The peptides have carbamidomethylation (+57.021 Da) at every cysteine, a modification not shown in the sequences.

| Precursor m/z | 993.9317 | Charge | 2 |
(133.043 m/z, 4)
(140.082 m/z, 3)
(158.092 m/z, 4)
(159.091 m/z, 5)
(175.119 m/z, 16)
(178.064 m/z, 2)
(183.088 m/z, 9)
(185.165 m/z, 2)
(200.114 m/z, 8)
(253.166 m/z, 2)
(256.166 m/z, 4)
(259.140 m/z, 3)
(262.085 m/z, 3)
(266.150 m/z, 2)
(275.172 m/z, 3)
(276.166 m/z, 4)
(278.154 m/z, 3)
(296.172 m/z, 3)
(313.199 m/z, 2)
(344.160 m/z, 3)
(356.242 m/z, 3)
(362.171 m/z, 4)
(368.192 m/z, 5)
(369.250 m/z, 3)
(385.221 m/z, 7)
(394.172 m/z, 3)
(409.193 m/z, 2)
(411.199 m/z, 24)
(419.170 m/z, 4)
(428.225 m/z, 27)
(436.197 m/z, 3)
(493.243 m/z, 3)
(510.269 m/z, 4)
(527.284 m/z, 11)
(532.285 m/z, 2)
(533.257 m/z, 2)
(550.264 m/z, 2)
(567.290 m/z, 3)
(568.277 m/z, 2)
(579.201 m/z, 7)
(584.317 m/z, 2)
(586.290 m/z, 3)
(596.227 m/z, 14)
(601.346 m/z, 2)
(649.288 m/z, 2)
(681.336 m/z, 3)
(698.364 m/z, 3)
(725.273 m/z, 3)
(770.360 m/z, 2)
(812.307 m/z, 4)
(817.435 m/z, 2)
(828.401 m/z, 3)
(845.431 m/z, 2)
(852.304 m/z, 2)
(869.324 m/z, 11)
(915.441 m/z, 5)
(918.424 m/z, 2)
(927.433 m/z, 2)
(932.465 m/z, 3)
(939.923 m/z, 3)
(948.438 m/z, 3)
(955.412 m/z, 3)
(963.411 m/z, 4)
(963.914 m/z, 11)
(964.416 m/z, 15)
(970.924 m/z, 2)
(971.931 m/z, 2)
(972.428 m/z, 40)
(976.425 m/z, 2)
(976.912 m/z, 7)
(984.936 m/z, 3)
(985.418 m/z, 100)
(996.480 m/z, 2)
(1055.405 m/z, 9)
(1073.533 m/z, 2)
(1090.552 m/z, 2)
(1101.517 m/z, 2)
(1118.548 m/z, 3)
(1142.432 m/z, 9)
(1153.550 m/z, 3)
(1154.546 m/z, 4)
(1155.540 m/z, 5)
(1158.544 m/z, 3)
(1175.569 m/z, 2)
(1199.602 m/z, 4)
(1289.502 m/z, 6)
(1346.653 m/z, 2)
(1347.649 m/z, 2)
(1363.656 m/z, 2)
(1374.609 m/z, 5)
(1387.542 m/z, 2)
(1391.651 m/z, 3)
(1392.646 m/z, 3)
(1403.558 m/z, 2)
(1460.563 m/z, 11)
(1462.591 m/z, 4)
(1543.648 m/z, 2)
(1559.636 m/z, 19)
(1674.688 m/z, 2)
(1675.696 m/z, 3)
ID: [Carbamyl]-RLDVGNFSWGSECCTR
ID confidence: confident
Precursor mass error: +0.8 ppm; Bonds covered: 15 of 15; Source protein: Small ribosomal subunit protein eS8 (RPS8, P62241); Species: Homo sapiens; Measured neutral mass: 1985.849 Da; Residues the ladder does not order: none
Peak assignments:
C(cam) immonium: 133.04
y(1)-17: 158.09
W immonium: 159.09
y(1): 175.12
b(1): 200.11
y(2)-17: 259.14
internal-CT: 262.09
y(2): 276.17
b(2)-17: 296.17
b(2): 313.20
b(3)-17: 411.20
y(3)-17: 419.17
b(3): 428.23
y(3): 436.20
b(4)-17: 510.27
b(4): 527.28
b(5)-17: 567.29
y(4)-17: 579.20
b(5): 584.32
y(4): 596.23
b(6)-17: 681.34
b(6): 698.36
y(5): 725.27
y(6): 812.31
a(7): 817.44
b(7)-17: 828.40
b(7): 845.43
y(7)-17: 852.30
y(7): 869.32
b(8)-17: 915.44
b(8): 932.47
precursor-18(2+): 984.94
precursor-17(2+): 985.42
y(8): 1055.41
a(9): 1090.55
b(9)-17: 1101.52
b(9): 1118.55
y(9): 1142.43
b(10)-17: 1158.54
b(10): 1175.57
y(10): 1289.50
b(12)-17: 1374.61
b(12): 1391.65
b(12) 13C: 1392.65
y(11): 1403.56
y(12): 1460.56
y(13): 1559.64
y(14): 1674.69
y(14) 13C: 1675.70

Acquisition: Origin (species): Homo sapiens. Sample details: clinical group: histologically normal; time: adult; material: monocytes; extract: basic reversed-phase peptide fractionation; method: basic reversed-phase fractionation, LTQ Orbitrap Elite; fraction: 26. The fragmentation method was HCD.